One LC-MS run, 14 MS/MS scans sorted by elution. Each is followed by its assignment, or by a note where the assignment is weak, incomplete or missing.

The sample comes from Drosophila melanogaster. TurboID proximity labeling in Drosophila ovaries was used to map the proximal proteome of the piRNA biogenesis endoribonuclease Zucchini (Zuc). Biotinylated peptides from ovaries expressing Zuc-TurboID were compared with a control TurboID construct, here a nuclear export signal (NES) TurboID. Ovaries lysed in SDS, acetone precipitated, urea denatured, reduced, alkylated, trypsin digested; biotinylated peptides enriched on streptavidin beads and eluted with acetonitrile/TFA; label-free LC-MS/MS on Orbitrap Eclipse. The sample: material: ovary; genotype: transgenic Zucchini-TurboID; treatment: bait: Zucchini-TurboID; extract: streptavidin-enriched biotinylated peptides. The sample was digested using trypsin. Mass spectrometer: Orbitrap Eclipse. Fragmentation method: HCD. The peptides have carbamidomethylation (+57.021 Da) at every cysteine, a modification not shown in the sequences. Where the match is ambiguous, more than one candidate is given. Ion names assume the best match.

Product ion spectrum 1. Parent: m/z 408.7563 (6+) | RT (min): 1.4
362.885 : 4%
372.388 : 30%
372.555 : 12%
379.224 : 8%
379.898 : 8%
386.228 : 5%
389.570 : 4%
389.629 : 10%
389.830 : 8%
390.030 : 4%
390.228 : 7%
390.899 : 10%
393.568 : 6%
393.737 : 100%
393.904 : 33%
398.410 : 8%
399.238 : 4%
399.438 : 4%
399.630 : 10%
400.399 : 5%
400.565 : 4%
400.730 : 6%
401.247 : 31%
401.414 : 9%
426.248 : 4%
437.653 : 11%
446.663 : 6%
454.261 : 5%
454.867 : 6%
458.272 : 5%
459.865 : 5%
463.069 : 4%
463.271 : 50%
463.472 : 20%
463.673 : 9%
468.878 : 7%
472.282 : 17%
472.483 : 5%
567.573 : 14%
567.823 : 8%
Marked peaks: none made
ID: no peptide assigned

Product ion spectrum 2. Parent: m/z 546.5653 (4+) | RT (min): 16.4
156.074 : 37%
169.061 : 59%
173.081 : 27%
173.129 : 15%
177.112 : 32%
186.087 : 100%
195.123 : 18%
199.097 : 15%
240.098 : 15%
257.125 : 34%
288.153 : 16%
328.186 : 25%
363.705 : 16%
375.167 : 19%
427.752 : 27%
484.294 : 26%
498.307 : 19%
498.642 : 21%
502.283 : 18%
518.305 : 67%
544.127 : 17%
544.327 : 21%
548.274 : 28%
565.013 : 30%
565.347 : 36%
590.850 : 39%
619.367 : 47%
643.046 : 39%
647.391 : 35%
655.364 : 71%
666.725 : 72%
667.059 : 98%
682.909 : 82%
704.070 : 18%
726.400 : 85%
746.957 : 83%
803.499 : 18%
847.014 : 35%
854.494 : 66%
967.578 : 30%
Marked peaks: y5 = 518.305, y6 +H = 655.364, y6(2+) = 328.186, y7 +A = 726.400, y7(2+) = 363.705, y8 +K = 854.494, y8(2+) = 427.752, y9 +L = 967.578, y9(2+) = 484.294, y11(2+) +NV = 590.850, y12(2+) +I = 647.391, y13(2+) +A = 682.909, y14(2+) +K = 746.957, y14(3+) = 498.307, y15(2+) +I = 803.499, y16(2+) +S = 847.014, y16(3+) = 565.013, y17(3+) +Y = 619.367, y18(3+) +A = 643.046, y19(3+) +A = 666.725, b2 +GQ = 186.087, b3 +A = 257.125, b10(2+) = 502.283, b2-NH3 = 169.061, b3-NH3 = 240.098, y14(3+) M+1 = 498.642, y16(3+) M+1 = 565.347, y19(3+) M+1 = 667.059
ID: GQAAYSIKAINVLKAHGKSAR
Reliability: 0.99

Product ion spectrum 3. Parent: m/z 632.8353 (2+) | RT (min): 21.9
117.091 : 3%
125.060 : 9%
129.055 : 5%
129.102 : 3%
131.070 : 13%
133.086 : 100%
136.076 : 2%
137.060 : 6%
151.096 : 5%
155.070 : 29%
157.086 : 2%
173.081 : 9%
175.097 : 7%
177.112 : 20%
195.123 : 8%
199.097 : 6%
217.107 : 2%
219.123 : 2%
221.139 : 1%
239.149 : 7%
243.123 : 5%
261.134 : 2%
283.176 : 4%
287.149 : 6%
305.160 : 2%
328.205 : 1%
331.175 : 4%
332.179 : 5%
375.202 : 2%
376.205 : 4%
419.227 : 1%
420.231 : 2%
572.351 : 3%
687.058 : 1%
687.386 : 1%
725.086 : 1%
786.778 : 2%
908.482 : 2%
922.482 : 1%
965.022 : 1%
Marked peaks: none made
ID: unknown

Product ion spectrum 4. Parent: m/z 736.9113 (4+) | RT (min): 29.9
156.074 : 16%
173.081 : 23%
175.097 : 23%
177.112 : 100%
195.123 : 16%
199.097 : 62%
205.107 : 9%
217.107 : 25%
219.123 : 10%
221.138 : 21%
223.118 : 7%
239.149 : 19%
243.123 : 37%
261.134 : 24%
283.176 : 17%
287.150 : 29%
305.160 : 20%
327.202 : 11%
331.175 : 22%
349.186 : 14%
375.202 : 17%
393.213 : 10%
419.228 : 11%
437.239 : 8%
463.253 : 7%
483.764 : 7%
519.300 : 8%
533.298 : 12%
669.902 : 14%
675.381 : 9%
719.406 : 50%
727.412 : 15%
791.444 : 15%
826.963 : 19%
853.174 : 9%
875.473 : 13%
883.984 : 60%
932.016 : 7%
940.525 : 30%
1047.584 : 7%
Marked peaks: y12(2+) = 669.902, y13(2+) +D = 727.412, y14(2+) +Q = 791.444, y15(2+) +A = 826.963, y16(2+) +N = 883.984, y17(2+) +L = 940.525, b8(2+) = 483.764, b9(2+) +V = 533.298, y16-NH3(2+) = 875.473, y17-NH3(2+) = 932.016, b4-H2O(2+) = 261.134, b9-H2O = 1047.584, INV internal = 327.202
ID: ICHKISINVLNAQDIVVAGRSRQPQK
Reliability: 0.90

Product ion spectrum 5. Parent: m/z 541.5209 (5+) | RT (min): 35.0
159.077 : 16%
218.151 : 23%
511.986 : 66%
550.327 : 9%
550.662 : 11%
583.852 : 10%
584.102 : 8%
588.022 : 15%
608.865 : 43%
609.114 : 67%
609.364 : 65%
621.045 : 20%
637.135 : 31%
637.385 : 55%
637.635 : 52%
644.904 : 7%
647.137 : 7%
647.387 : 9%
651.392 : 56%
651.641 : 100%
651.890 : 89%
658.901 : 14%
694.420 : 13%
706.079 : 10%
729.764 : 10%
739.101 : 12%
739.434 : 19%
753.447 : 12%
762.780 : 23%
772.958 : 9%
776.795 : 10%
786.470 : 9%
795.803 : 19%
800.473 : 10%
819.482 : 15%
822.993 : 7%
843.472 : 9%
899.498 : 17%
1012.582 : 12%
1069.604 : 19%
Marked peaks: y2 +AK = 218.151, y15(3+) = 511.986, y16(3+) +D = 550.327, y17(3+) +I = 588.022, y18(3+) +V = 621.045, b2 +TG = 159.077, b8 = 843.472, y16(3+) M+1 = 550.662
ID: TGLTNRTVVIDGRGHLLGRLASVVAK
Reliability: 0.60

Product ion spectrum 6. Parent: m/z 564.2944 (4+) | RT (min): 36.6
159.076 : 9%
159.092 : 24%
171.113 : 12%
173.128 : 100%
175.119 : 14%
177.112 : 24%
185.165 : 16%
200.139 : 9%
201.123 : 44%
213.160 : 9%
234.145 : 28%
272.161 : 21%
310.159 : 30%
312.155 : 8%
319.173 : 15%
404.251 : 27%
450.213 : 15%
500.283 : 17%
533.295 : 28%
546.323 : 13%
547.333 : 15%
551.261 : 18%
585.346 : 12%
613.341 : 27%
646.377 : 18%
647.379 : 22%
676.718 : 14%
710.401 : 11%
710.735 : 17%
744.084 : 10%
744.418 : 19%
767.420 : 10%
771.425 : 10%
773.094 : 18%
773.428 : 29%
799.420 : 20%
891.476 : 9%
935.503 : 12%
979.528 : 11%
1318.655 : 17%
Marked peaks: y1 +R = 175.119, y3 +SG = 319.173, y4 +M = 450.213, y5 +T = 551.261
ID: AGEGEKLTGLSKIFNGTTMSGR
Reliability: 0.60

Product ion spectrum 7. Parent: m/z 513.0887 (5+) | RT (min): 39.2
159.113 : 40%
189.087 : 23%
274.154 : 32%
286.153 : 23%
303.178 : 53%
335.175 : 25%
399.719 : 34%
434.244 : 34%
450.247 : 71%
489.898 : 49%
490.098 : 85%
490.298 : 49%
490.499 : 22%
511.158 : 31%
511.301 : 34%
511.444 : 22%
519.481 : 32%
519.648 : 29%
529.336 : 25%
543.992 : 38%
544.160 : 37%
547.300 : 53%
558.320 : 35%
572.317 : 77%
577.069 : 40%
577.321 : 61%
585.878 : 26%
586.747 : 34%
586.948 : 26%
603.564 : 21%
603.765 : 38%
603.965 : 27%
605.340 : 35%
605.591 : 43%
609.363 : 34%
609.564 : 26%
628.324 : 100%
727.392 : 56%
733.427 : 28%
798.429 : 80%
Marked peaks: y3 +GMK = 335.175, y4 +V = 434.244, y5(2+) +H = 286.153, y6 +G = 628.324, y7 +V = 727.392, y8 +A = 798.429, y8(2+) = 399.719, b2 +ST = 189.087
ID: STIKFQMKKVLCLSVAVGHVGMK
Reliability: 0.90

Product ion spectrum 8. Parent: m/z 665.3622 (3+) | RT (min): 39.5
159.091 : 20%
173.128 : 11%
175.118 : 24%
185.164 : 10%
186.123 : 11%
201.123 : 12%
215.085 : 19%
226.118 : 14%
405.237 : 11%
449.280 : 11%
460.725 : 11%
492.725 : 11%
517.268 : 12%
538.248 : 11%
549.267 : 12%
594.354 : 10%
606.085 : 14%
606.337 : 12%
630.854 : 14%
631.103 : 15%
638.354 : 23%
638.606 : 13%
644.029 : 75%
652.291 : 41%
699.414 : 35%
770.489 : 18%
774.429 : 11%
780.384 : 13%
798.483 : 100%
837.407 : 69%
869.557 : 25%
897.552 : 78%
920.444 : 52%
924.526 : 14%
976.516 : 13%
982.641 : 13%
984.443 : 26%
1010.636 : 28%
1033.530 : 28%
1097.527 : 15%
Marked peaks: y1 +R = 175.118, y4 +TMM = 538.248, y5 +N = 652.291, y6 +K = 780.384, y7 +G = 837.407, y8 +M(ox) = 984.443, y8(2+) = 492.725, y9 +L = 1097.527, y9(2+) = 549.267, b7 = 699.414, b8 +V = 798.483, b9 +V = 897.552, b9(2+) = 449.280, b10 +L = 1010.636, y8-CH4SO = 920.444, y8-CH4SO(2+) = 460.725, y9-CH4SO = 1033.530, y9-CH4SO(2+) = 517.268, a8 = 770.489, a9 = 869.557, a10 = 982.641, parent-CH4SO(3+) = 644.029, SL-CO internal = 173.128, GK internal = 186.123, SL internal = 201.123
ID: TSLRGLAVVLM(ox)GKNTMMR
Reliability: 0.99

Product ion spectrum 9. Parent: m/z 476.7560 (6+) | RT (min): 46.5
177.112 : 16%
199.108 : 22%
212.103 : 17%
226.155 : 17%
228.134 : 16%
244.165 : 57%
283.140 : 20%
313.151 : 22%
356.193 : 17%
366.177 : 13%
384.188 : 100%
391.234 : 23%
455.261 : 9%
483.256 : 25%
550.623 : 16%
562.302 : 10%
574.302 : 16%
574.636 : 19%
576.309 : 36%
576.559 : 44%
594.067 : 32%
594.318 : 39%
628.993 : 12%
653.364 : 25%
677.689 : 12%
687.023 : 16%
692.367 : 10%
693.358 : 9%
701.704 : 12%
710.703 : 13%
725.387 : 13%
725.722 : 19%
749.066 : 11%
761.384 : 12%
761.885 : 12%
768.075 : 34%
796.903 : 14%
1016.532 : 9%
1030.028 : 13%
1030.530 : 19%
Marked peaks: y2 +PK = 244.165, y3 +F = 391.234, y5 +YV = 653.364, y16(3+) = 725.387, y17(3+) +A = 749.066, y18(3+) +G = 768.075, b2 +TP = 199.108, b3 +N = 313.151, b4 +A = 384.188, b5 +V = 483.256, y2-H2O = 226.155, b4-H2O = 366.177, a4 = 356.193, a5 = 455.261, PN internal = 212.103, VAG internal = 228.134, PNA internal = 283.140, y16(3+) M+1 = 725.722
ID: TPNAVAGAVSRAWWRWQHKYVFPK
Reliability: 0.90

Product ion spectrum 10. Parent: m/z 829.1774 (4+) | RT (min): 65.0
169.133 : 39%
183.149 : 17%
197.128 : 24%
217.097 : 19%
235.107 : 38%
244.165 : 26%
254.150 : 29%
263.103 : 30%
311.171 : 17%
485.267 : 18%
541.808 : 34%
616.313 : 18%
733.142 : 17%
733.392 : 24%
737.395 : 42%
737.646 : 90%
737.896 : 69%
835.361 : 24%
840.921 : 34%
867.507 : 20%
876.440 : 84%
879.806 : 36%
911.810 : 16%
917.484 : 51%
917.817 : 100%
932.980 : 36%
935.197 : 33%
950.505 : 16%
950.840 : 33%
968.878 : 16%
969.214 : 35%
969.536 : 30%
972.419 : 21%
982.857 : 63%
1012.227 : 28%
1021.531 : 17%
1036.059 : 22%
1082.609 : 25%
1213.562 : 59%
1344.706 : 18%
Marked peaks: none made
ID: unidentified

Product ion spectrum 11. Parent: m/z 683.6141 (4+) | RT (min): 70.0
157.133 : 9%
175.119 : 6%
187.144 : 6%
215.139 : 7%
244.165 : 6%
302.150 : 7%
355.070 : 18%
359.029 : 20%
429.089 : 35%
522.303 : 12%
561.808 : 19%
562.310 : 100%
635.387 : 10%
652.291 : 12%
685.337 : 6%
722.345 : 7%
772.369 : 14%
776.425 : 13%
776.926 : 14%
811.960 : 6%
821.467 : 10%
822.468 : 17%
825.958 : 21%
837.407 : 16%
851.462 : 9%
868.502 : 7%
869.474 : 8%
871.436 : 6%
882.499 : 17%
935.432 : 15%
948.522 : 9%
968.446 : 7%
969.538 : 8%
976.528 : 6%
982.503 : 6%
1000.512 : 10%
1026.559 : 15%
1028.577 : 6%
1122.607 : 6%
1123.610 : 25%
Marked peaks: y1 +R = 175.119, y5 = 652.291, y7 +GK = 837.407, y8 +M = 968.446, b14(2+) = 776.425, b15(2+) +V = 825.958, b16(2+) +L = 882.499, b18(2+) +MG = 976.528, b14(2+) M+1 = 776.926
ID: (pyro)-QMQNIRTSLRGLAVVLMGKNTMMR
Reliability: 0.90

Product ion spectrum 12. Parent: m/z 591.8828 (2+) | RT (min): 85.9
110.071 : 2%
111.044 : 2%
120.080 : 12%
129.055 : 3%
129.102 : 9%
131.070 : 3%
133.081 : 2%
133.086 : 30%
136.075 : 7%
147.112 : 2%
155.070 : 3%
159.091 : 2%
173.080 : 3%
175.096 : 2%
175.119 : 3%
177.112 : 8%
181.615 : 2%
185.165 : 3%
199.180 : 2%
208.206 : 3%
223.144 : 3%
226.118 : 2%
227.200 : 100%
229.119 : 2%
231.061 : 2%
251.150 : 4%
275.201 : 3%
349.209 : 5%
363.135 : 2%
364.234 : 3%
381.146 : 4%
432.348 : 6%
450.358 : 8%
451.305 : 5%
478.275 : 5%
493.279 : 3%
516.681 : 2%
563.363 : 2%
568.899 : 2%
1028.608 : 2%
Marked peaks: none made
ID: unknown

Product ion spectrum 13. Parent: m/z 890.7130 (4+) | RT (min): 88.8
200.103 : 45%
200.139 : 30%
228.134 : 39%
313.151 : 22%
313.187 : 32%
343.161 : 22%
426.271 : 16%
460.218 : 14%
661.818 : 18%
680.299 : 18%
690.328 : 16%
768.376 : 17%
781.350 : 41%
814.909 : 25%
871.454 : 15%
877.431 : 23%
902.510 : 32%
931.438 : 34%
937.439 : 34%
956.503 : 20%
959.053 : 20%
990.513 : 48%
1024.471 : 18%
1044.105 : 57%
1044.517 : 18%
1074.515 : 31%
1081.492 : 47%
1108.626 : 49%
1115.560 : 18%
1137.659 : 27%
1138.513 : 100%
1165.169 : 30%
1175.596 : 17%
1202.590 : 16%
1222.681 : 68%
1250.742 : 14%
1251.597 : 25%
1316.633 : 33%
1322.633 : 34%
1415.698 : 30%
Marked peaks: y7 = 768.376, y8 +Y = 931.438, y9 +L = 1044.517, y10 +A = 1115.560, y11 +S = 1202.590, y12 +N = 1316.633, y13 +V = 1415.698, y16(2+) +GGV = 814.909, y17(2+) +L = 871.454, y19(2+) +AV = 956.503, b3 +(ac)-AAQ = 313.151, b4 +F = 460.218, b7 +FNR = 877.431, b8 +I = 990.513, b10 +GQ = 1175.596, b11 +M(ox) = 1322.633, b11(2+) = 661.818, b12(2+) +G = 690.328, GLG internal = 228.134, NVE internal = 343.161
ID: (ac)-AAQFFNRIGQM(ox)GLGVAVLGGVVNSALYNVEGGHR
Reliability: 0.99
Probably mixed in: AQLLTAGAGLLGALVAIGGSGVTSAM(ox)EAR, 3+, precursor 891.15. Ions: b2 = 200.103, b3 = 313.187, b4 = 426.271, y6 = 680.299, y7 = 781.350, y9 = 937.439, y10 = 1024.471, y11 = 1081.492, b13 = 1137.659, y12 = 1138.513, b14 = 1250.742, y13 = 1251.597

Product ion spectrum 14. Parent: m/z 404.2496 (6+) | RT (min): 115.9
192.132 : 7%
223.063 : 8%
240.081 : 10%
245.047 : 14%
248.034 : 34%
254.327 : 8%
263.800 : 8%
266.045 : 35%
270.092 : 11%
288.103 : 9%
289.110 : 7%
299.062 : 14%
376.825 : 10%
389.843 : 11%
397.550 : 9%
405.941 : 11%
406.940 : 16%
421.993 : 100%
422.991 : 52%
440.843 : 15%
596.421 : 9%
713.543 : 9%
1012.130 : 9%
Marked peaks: none made
ID: no peptide assigned